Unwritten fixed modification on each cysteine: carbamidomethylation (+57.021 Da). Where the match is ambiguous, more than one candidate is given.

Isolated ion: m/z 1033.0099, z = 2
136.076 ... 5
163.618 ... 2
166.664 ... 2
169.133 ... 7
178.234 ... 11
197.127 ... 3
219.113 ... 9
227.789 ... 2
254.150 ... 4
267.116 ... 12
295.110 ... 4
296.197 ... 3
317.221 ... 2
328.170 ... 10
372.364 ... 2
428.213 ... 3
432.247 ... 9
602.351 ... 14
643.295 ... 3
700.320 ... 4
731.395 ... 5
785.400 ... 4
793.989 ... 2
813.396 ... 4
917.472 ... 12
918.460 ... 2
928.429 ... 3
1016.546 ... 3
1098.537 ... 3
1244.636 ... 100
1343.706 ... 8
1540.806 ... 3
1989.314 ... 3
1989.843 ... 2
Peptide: YMSSGPVVPMVWEGLN[Deamidated]AVK
Estimated confidence: confident, 98%
Other possibilities: n/a
Modifications: deamidation on N16; Mass error: -0.4 ppm; Matched intensity: 77%; Bonds covered: 9 of 18; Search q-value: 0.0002; Observed mass: 2064.005 Da; Order not fixed by the main ion series: Y1-M2, S3-V7, P9-M10, G14-L15, A17-K19
Annotated peaks:
| m/z | ion |
|---|---|
| 317.221 | y3 |
| 432.247 | y4 |
| 602.351 | y6 |
| 731.395 | y7 |
| 917.472 | y8 |
| 1016.546 | y9 |
| 1244.636 | y11 |
| 1343.706 | y12 |
| 295.110 | b2 |
| 267.116 | a2 |
| 169.133 | int(PV-CO) |
| 197.127 | int(PV) |
| 254.150 | int(GPV) |
| 296.197 | int(PVV) |
| 328.170 | int(VPM) |
| 643.295 | int(PMVWE) |
| 136.076 | imm(Y) |

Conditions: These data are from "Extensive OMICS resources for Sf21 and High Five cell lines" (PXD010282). Organisms in this study: Spodoptera frugiperda and Trichoplusia ni. Sample details: strain: High Five; material: cells; extract: tryptic peptides, high pH reversed-phase prefractionated; method: MaxQuant Andromeda peak list, HCD FTMS. Enzyme: trypsin. These are deconvoluted peaks, so an ion of higher charge, the precursor included, can appear at its 1+ m/z.